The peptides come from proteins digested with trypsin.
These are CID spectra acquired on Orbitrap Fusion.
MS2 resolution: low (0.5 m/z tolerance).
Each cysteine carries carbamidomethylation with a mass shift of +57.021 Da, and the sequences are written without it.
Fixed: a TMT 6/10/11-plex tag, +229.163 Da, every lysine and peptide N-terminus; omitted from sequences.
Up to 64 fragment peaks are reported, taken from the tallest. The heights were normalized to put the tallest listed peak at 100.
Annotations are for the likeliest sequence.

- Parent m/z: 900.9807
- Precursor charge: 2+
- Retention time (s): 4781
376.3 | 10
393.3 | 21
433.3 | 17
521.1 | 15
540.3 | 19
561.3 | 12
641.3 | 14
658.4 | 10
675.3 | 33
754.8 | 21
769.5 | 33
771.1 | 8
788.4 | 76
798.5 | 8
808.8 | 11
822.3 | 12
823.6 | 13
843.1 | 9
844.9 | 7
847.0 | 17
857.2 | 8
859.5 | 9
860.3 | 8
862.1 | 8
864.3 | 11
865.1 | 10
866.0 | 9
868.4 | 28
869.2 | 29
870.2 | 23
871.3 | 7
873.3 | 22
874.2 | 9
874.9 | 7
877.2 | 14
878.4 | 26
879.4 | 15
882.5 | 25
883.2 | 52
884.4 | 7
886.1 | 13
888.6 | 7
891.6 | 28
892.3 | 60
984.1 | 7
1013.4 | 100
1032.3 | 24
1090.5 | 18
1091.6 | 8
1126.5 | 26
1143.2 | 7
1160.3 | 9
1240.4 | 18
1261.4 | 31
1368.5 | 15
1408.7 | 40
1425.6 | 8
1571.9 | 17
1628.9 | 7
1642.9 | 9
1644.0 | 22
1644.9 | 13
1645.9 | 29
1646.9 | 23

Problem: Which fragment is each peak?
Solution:
- y1 +K, 376.3
- y2 +G, 433.3
- y3 +Q, 561.3
- y4 +N, 675.3
- y5 +I, 788.4
- y9, 1261.4
- y10 +F, 1408.7
- b1 +Y, 393.3
- b2 +F, 540.3
- b3 +T, 641.3
- b4 +Q, 769.5
- b6 +ED, 1013.4
- b7 +I, 1126.5
- b9 +NQ, 1368.5
- b10 +G, 1425.6
- y4-17, 658.4
- p-18(2+), 892.3

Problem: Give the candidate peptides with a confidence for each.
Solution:
1. YFTQEDINQGK (0.99)

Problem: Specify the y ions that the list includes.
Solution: y1, y2, y3, y4, y5, y9 and y10.

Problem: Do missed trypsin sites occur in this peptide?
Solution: No missed cleavages.